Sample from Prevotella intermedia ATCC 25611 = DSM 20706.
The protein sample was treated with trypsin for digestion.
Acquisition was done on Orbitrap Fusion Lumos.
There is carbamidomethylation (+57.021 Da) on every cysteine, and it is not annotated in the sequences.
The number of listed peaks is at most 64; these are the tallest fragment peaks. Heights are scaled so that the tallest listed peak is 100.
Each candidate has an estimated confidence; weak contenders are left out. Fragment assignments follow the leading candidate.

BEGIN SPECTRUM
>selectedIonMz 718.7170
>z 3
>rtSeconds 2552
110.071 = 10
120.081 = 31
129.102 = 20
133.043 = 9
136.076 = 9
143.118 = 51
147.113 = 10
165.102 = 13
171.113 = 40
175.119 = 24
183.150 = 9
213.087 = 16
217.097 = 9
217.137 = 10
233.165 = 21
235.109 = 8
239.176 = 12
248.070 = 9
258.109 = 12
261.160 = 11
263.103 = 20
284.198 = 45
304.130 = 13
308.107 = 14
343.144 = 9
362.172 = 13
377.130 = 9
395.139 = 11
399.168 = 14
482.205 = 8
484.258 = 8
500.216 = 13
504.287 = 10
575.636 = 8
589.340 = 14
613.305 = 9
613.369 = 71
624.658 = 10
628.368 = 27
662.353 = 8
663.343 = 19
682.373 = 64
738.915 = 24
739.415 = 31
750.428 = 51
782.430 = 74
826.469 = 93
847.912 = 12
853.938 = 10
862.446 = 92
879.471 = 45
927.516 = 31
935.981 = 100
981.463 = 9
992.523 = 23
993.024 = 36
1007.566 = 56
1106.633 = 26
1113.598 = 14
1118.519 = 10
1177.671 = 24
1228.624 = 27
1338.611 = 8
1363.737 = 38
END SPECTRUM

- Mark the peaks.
  175.119 -> y1 +R | 613.369 -> y5 | 750.428 -> y6 +H | 879.471 -> y7 +E | 1007.566 -> y8 +K | 504.287 -> y8^2+ | 1106.633 -> y9 +V | 1177.671 -> y10 +A | 589.340 -> y10^2+ | 1363.737 -> y12 +GE | 682.373 -> y12^2+ | 738.915 -> y13^2+ +I | 782.430 -> y14^2+ +S | 862.446 -> y15^2+ +C | 935.981 -> y16^2+ +F | 992.523 -> y17^2+ +I | 171.113 -> b2 +GI | 284.198 -> b3 +I | 853.938 -> y15-NH3^2+ | 143.118 -> a2 | 233.165 -> int IF-CO | 248.070 -> int CS | 258.109 -> int GEA | 261.160 -> int IF | 308.107 -> int FC | 377.130 -> int FCS-H2O | 395.139 -> int FCS | 110.071 -> immonium H | 120.081 -> immonium F | 133.043 -> immonium C(cam) | 739.415 -> y13^2+ M+1 | 993.024 -> y17^2+ M+1

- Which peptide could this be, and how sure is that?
  GIIFCSIGEAVKEHPELVR
P(correct): 0.99
Probable second peptide in the scan: FDVVSGVIGYHAFVCHGYK (3+), giving 147.113 -> y1 | 263.103 -> b2 | 362.172 -> b3 | 981.463 -> y8 | 1118.519 -> y9 | 1338.611 -> y11